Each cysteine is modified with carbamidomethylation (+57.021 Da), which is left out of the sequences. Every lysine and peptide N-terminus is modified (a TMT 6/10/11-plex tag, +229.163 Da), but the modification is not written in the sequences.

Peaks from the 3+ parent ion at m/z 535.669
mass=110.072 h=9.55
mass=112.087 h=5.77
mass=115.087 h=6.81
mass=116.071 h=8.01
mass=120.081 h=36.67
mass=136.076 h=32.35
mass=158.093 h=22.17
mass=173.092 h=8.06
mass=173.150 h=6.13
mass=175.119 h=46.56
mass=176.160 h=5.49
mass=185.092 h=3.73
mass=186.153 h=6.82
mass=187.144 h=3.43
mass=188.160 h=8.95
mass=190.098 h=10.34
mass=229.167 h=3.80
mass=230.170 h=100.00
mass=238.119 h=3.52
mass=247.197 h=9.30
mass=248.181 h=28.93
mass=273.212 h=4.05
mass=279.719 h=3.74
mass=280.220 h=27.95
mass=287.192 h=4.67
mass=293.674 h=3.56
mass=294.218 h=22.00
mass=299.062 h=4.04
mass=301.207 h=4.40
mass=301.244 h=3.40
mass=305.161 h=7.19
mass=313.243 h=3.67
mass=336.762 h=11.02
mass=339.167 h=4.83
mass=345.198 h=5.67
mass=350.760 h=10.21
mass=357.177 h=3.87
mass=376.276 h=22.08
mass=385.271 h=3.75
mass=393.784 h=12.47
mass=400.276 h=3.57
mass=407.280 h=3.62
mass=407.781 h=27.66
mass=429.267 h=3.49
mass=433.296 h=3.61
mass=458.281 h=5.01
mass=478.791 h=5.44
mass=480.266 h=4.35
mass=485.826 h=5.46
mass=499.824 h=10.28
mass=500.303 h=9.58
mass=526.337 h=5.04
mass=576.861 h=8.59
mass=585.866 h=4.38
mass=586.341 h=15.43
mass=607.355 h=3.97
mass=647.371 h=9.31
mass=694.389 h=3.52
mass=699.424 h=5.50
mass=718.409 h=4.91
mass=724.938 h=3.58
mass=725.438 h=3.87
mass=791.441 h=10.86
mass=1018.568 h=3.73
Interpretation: KLNPSATIFR
Match probability: 0.99
PTMs: only the fixed ones
Elemental formula: C68[13C]8H127N17[15N]2O18
Calculated monoisotopic mass: 1603.9816 Da
Intensity explained: 48%
Backbone bonds with an ion: 7 of 9
Organism: Emiliania huxleyi
Stretches of unproven order: A6-T7, I8-F9
Explained peaks: tag ion 230.170; y1 175.119; immonium F 120.081; b3²⁺ 407.781; y1-NH3 158.093; b1²⁺ 294.218; y7 791.441; b5²⁺ 499.824; b2²⁺ 350.760; b7-H2O²⁺ 576.861; y2-NH3 305.161; immonium R-NH3 112.087; b6-H2O²⁺ 526.337; b7²⁺ 585.866; y5 607.355; internal-PSAT 357.177; y9 1018.568; y6 694.389

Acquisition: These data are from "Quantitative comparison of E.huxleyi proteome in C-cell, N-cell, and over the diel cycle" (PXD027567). The biological source of the sample is Emiliania huxleyi. Enzyme: trypsin. Acquired on Q Exactive HF with HCD.